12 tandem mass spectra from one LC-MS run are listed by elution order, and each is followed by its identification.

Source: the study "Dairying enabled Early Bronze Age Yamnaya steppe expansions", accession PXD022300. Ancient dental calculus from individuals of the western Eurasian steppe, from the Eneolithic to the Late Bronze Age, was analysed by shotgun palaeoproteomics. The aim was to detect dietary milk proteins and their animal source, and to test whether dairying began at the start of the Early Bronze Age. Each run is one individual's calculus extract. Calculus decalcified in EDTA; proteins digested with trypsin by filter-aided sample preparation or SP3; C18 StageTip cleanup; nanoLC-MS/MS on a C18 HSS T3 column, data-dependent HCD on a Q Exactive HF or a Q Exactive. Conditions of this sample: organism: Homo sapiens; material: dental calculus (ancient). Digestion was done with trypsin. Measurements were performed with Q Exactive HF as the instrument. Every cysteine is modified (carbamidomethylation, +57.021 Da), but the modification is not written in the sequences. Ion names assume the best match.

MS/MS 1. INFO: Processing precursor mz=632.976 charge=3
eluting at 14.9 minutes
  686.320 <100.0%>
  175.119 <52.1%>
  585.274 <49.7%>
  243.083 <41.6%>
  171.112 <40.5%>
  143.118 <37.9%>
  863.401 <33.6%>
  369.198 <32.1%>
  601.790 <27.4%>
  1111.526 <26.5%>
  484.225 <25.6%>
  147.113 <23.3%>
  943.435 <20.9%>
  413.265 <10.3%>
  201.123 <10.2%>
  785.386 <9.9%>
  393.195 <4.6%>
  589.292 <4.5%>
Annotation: a2 (143.12); b2 (171.11); y1 (175.12); int. VT (201.12); y3 (369.20); y7^2 (393.20); y4 (484.23); y5 (585.27); y6 (686.32); y7 (785.39); y16^2 (863.40); b9 (943.44); b11 (1111.53)
Putative IDs:
#1 AVEEAAKDEPAVTTDGHR with an M+1 precursor (confidence 0.90)
Residues the ladder does not order: A1-V2, E3-E9, P10-A11, G16-H17

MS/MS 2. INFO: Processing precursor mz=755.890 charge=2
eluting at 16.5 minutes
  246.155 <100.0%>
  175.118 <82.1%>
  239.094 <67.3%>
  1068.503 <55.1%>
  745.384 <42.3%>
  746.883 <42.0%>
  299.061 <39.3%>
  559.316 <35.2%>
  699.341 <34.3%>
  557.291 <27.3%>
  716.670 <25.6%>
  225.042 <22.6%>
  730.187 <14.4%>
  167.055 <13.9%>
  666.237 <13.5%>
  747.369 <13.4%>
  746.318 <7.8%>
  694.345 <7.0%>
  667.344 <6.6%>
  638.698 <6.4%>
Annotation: y1 (175.12); y2 (246.16); b5 (557.29); y5 (559.32); b6 (694.35); y7 (745.38); b7-H2O (747.37); y10 (1068.50)
Putative IDs:
#1 LAEKDHAADLAEAR with an M+1 precursor (confidence 0.99)
Residues the ladder does not order: L1-K4, A8-D9, L10-E12

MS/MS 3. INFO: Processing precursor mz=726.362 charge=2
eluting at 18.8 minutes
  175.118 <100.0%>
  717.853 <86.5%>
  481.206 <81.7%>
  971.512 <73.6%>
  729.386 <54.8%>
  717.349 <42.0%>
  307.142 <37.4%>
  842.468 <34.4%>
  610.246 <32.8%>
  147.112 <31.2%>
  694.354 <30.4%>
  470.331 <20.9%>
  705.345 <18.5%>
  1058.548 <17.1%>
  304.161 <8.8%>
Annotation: y1 (147.11); y2 (307.14); y4 (481.21); y5 (610.25); prec-H2O^2 (717.35); b7 (729.39); b8 (842.47); b9 (971.51); b10 (1058.55)
Putative IDs:
#1 RTETVAAIQ[+0.9840]SSCK (confidence 0.99)
Residues the ladder does not order: R1-A7

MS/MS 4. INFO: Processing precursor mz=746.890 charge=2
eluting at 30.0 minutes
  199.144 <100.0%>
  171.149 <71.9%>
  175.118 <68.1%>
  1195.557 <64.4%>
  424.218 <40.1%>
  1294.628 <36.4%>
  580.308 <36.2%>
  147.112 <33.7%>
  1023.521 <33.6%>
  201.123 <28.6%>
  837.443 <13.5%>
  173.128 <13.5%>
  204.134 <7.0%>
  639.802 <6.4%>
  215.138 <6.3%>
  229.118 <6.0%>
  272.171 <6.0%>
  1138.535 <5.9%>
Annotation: y1 (147.11); a2 (171.15); int. TV-CO (173.13); b2 (199.14); int. TV (201.12); y2 (204.13); y4 (424.22); y6 (580.31); y9 (837.44); y12 (1138.54); y13 (1195.56); y14 (1294.63)
Putative IDs:
#1 VVVGDGEGTVGVGYGK (confidence 0.99)
Peptide ends: one end was not made by the enzyme
Residues the ladder does not order: D5-E7, G8-V10, G11-V12, G13-Y14

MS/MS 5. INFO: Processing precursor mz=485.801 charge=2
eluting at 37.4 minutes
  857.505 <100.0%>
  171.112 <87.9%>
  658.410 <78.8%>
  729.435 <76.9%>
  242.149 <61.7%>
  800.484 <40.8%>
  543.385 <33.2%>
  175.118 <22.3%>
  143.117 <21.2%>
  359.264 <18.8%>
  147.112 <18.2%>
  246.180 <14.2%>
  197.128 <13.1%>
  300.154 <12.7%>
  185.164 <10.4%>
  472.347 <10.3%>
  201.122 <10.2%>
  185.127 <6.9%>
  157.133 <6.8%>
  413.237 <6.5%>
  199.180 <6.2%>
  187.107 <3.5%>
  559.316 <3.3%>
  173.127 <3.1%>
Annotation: a2 (143.12); y1 (147.11); int. AL-CO (157.13); b2 (171.11); int. AL (185.13); b3 (242.15); y2 (246.18); int. N[+0.9840]AL (300.15); y3 (359.26); int. N[+0.9840]ALL (413.24); y4 (472.35); y5 (543.39); y6 (658.41); y8 (800.48); y9 (857.51)
Putative IDs:
#1 LGAAN[+0.9840]ALLVK (confidence 0.99)
Residues the ladder does not order: none

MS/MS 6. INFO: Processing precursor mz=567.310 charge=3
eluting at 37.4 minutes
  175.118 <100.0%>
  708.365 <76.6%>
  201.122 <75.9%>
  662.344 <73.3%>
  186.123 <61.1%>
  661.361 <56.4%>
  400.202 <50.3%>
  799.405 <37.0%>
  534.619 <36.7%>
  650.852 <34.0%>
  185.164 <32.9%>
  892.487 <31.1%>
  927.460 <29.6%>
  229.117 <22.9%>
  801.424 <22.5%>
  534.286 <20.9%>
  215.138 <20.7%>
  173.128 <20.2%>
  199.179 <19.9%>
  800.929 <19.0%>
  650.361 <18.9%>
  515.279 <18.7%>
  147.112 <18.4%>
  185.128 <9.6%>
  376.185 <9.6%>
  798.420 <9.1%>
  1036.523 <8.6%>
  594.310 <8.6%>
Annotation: y1 (175.12); int. GK (186.12); int. DL-CO (201.12); int. LT (215.14); int. DL (229.12); int. DLF (376.19); y7^2 (400.20); y13^3 (515.28); y14^3 (534.29); y14^3+i (534.62); y10^2 (594.31); y11^2 (650.85); y6 (662.34); y12^2 (708.37); y7 (799.41); y14^2 (800.93); y14^2+i (801.42); y8 (927.46)
Putative IDs:
#1 VGKDLFIQHGLTTN[+0.9840]R (confidence 0.95)
Residues the ladder does not order: F6-I7, G10-N14

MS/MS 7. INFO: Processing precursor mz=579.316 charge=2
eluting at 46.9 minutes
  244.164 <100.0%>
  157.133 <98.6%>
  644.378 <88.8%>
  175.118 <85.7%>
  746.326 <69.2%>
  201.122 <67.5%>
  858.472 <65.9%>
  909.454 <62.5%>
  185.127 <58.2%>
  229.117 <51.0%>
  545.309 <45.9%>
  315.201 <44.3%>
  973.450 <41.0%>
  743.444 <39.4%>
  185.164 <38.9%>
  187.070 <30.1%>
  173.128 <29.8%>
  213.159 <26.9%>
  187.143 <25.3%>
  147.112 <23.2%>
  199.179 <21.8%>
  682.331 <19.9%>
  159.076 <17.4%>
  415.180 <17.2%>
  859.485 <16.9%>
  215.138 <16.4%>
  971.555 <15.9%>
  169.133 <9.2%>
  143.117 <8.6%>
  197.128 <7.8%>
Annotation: y1 (147.11); a2 (159.08); b2 (187.07); y2 (244.16); y3 (315.20); b4 (415.18); y5 (545.31); y6 (644.38); y7 (743.44); y8 (858.47); y9 (971.56)
Putative IDs:
#1 ADIDVVMVAPK (confidence 0.99)
Peptide ends: one end was not made by the enzyme
Residues the ladder does not order: A1-D2, M7-V8

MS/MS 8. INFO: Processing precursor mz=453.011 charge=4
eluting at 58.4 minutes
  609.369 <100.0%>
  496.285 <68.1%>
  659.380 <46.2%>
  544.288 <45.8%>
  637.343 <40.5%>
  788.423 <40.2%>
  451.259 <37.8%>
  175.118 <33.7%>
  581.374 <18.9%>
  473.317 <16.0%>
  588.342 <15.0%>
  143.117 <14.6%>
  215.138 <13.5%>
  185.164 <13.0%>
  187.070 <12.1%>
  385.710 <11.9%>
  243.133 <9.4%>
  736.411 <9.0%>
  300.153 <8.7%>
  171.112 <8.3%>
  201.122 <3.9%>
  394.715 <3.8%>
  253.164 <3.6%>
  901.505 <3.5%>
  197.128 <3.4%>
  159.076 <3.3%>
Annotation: int. LG-CO (143.12); int. GE-CO (159.08); int. LG (171.11); y1 (175.12); int. GE (187.07); int. EL-CO (215.14); int. EL (243.13); b2-NH3 (253.16); int. LGE (300.15); y7-H2O^2 (385.71); y7^2 (394.72); y8^2 (451.26); y4 (473.32); b4 (496.29); y10^2 (544.29); a5 (581.37); y5 (588.34); b5 (609.37); y6 (659.38); y7 (788.42); y8 (901.51)
Putative IDs:
#1 LRPELLGEIQ[+0.9840]ADVAKR (confidence 0.99)
Residues the ladder does not order: L1-E4, G7-E8, V13-K15

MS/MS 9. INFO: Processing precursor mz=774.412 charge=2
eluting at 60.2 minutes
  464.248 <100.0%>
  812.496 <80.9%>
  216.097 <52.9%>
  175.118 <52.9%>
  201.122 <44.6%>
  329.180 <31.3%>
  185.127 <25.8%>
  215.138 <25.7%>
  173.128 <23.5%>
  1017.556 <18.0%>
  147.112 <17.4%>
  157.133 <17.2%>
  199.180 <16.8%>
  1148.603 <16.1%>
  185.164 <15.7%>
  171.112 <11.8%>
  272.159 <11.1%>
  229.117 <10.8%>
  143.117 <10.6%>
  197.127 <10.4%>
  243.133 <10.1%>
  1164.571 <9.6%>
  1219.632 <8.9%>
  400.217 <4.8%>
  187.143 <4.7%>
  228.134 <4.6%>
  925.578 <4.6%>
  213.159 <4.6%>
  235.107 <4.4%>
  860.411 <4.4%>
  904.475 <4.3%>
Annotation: y1 (147.11); b2 (216.10); b3 (329.18); b4 (400.22); y4 (464.25); y8 (904.48); y9 (1017.56); y10 (1148.60); y11 (1219.63)
Putative IDs:
#1 TNLAMLQ[+0.9840]PTIPGYK (confidence 0.95)
Residues the ladder does not order: T1-N2, Q7-I10, P11-Y13

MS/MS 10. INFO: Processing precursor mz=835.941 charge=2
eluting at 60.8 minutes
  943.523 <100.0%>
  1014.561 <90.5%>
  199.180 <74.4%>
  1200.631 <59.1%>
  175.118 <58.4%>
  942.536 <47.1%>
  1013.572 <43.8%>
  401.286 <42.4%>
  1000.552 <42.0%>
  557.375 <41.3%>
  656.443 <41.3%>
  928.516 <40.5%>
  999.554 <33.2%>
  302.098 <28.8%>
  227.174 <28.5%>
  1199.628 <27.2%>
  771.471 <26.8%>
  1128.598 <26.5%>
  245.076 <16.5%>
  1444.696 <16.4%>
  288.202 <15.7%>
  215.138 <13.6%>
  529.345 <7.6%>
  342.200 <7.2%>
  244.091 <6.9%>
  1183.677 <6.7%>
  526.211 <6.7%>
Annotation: y1 (175.12); a2 (199.18); b2 (227.17); int. AGD (244.09); int. DE (245.08); y2 (288.20); int. DEG (302.10); b3 (342.20); y3 (401.29); y5 (557.38); y6 (656.44); y7 (771.47); y9 (943.52); y10 (1014.56); y12 (1199.63); y12+i (1200.63)
Putative IDs:
#1 LLDEGQAGDN[+0.9840]VGVLLR with an M+1 precursor (confidence 0.85)
#2 LLDEGQ[+0.9840]AGDN[+0.9840]VGVLLR (confidence 0.05)
Either deamidation, or the instrument picked a heavier isotope.
Residues the ladder does not order: G5-Q6, G8-D9, G12-V13

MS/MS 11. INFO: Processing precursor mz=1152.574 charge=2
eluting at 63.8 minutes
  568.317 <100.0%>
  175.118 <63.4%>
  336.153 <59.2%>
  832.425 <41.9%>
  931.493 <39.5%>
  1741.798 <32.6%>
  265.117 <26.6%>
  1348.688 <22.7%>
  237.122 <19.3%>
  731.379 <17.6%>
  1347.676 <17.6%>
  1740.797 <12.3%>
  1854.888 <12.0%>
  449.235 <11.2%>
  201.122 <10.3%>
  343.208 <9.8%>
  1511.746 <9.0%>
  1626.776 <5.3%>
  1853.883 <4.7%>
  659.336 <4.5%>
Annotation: y1 (175.12); int. SI (201.12); a2 (237.12); b2 (265.12); b3 (336.15); y3 (343.21); b4 (449.24); y5 (568.32); b6-H2O (659.34); y6 (731.38); y7 (832.43); y8 (931.49); y12 (1347.68); y12+i (1348.69); y15 (1740.80); y15+i (1741.80); y16 (1853.88); y16+i (1854.89)
Putative IDs:
#1 TYALLDDYTDSIVTYPQPAR with an M+2 precursor (confidence 0.99)
Residues the ladder does not order: T1-Y2, D6-Y8, T9-I12, P16-Q17, P18-A19

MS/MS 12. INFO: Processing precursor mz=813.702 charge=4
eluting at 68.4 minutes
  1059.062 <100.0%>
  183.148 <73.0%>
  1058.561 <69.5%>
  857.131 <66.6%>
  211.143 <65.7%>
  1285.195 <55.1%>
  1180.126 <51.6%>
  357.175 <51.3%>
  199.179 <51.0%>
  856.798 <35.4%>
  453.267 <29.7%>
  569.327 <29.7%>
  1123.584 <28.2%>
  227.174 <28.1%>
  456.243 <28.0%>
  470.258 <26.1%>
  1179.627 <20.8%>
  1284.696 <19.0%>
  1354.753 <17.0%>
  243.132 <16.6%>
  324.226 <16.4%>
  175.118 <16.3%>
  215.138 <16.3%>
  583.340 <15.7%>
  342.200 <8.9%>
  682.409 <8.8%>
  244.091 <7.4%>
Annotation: a2 (199.18); b2 (227.17); int. DAG (244.09); int. PII (324.23); b3 (342.20); int. LDAG (357.18); int. PIIE (453.27); b5 (470.26); b6 (583.34); b7 (682.41); y23^3 (856.80); y23^3+i (857.13); y19^2 (1058.56); y19^2+i (1059.06); y21^2 (1179.63); y21^2+i (1180.13); y23^2 (1284.70); y23^2+i (1285.20); y12 (1354.75)
Putative IDs:
#1 ILDAGLVPIIEPEVDIHAPDKAEAEQLLLK with an M+2 precursor (confidence 0.85)
Residues the ladder does not order: A4-G5, P8-I9, I10-E11, P12-A18, P19-K30